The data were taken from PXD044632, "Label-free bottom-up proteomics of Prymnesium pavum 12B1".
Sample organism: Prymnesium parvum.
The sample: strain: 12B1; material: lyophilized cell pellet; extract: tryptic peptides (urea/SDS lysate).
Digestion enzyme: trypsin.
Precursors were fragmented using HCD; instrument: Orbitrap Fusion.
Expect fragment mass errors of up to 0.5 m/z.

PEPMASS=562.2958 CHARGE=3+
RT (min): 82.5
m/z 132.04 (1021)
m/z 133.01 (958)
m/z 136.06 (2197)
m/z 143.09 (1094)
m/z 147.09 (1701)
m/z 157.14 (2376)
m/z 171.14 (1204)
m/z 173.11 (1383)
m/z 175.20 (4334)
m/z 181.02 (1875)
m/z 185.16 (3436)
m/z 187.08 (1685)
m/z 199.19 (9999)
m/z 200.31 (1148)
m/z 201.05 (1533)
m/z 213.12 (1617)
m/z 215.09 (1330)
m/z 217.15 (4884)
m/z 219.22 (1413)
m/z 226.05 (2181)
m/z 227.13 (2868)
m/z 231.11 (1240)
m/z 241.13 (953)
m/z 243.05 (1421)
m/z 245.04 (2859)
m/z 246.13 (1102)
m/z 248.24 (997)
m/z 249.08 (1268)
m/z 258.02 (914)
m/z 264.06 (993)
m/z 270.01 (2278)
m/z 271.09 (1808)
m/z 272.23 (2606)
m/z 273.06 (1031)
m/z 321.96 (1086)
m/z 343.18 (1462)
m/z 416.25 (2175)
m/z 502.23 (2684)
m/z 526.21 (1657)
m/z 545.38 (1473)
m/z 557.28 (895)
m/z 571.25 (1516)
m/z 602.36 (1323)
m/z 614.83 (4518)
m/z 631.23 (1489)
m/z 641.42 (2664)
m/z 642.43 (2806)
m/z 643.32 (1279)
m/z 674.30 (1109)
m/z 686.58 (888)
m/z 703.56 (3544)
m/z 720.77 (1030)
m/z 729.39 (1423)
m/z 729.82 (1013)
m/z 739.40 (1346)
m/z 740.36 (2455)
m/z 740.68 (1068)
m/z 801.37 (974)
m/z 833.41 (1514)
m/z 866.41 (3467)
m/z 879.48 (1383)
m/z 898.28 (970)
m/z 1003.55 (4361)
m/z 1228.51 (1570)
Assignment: LLETPQHYTWGALR (99%)
Modifications: none; Precursor error: -4.6 ppm; Backbone bonds with an ion: 8 of 13; From protein: Non-specific serine/threonine protein kinase (AB1Y20_000775, A0AB34K5W0); Protein positions: 353-366
What each peak is: 136.06 (immonium Y) | 157.14 (y(1)-H2O) | 175.20 (y(1)) | 199.19 (a(2)) | 227.13 (b(2)) | 416.25 (y(4)) | 502.23 (y(8)++) | 602.36 (y(5)) | 614.83 (y(10)++) | 703.56 (y(6)) | 729.82 (y(12)++) | 866.41 (y(7)) | 1003.55 (y(8)) | 1228.51 (y(10))